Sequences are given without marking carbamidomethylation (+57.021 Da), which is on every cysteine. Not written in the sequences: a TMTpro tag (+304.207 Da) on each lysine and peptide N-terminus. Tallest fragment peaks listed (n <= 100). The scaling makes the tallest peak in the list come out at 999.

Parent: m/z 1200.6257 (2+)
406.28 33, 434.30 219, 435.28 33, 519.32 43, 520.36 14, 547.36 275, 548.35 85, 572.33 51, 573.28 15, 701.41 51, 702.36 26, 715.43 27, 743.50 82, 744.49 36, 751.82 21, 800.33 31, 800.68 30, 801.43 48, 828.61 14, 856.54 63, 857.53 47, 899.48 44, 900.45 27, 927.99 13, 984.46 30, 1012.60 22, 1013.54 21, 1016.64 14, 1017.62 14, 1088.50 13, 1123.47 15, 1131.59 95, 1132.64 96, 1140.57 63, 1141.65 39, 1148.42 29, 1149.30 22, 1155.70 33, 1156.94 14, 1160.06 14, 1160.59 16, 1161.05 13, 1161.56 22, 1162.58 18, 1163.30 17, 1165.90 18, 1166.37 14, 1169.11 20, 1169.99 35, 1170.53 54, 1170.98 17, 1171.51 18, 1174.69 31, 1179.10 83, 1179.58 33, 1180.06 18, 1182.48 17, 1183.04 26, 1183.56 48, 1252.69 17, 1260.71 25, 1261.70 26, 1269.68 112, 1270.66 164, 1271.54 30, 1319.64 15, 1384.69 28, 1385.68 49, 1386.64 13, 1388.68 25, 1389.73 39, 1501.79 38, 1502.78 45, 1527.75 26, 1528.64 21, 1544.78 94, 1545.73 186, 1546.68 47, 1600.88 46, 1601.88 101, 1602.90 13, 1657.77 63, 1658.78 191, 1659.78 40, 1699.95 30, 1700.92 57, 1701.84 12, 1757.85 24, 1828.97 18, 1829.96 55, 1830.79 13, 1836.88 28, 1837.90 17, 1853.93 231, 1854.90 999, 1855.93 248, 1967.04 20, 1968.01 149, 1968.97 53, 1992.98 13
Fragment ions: 572.33 (y4) | 701.41 (y5 +E) | 800.33 (y6 +V) | 899.48 (y7 +V) | 1012.60 (y8 +L) | 1140.57 (y9 +Q) | 1269.68 (y10 +E) | 1384.69 (y11 +D) | 1544.78 (y12 +C) | 1657.77 (y13 +I) | 1853.93 (y15 +PV) | 434.30 (b1 +E) | 547.36 (b2 +I) | 743.50 (b4 +PV) | 856.54 (b5 +I) | 1016.64 (b6 +C) | 1131.59 (b7 +D) | 1260.71 (b8 +E) | 1388.68 (b9 +Q) | 1501.79 (b10 +L) | 1600.88 (b11 +V) | 1699.95 (b12 +V) | 1828.97 (b13 +E) | 1527.75 (y12-17) | 1836.88 (y15-17) | 406.28 (a1) | 519.32 (a2) | 715.43 (a4) | 435.28 (b1 13C) | 548.35 (b2 13C) | 573.28 (y4 13C) | 702.36 (y5 13C) | 744.49 (b4 13C) | 900.45 (y7 13C) | 1141.65 (y9 13C) | 1528.64 (y12-17 13C) | 1837.90 (y15-17 13C)
Plausible peptides:
  EIPVICDEQLVVEYYAR: 99%
Monoisotopic mass: 2399.2367 Da
Mass error: +0.0 ppm
Intensity explained: 38%
Backbone bonds with an ion: 12 of 16
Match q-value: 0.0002
Protein match: Small ribosomal subunit protein uS4 (rpsD, A0A291Q476)
Organism: Streptomyces formicae
Order not fixed by the main ion series: P3-V4, Y14-R17

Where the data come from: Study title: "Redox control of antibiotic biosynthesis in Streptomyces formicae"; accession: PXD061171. Organism of origin: Streptomyces formicae. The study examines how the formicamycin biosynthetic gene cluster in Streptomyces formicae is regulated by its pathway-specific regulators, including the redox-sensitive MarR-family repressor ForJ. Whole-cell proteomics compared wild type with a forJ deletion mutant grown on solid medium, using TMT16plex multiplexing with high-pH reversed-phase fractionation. Biomass from SFM agar (5 days, cellophane) lysed in SDS, chloroform/methanol precipitation, trypsin digestion in SDC, TMT16plex labelling, pooled, high-pH reversed-phase fractionation, LC-MS/MS on Orbitrap Eclipse. The peptides come from proteins digested with trypsin. MS2 spectra: CID, acquired on Orbitrap Eclipse. Fragment tolerance: 0.5 m/z.